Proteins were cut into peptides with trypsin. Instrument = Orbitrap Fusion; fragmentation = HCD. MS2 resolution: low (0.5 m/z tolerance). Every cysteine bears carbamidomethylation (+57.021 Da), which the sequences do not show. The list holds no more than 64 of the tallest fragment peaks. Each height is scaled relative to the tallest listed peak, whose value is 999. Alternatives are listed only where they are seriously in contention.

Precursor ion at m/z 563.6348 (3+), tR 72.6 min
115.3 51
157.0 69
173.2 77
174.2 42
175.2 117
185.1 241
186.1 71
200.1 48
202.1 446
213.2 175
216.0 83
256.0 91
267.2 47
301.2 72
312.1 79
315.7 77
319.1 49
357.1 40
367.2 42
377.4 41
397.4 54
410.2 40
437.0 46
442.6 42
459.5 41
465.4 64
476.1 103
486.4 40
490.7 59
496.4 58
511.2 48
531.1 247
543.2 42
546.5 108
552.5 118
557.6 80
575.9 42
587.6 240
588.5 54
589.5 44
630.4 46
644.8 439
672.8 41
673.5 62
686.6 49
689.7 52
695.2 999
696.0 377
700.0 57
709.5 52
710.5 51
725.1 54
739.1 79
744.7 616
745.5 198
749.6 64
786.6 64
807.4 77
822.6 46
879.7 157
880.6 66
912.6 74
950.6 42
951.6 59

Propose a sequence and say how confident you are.
  SNVTNLMGIEWLRR [firm]

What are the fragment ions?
[(175.2, "y1"), (185.1, "b2-NH3"), (202.1, "b2"), (301.2, "b3"), (465.4, "y7 2+"), (531.1, "y8 2+"), (587.6, "y9 2+"), (630.4, "y4"), (644.8, "y10 2+"), (695.2, "y11 2+"), (744.7, "y12 2+")]

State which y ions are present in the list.
y1, y4, y7, y8, y9, y10, y11 and y12.

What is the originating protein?
Amidinotransferase (gatm, A0A1S1P0T0), residues 243 to 256.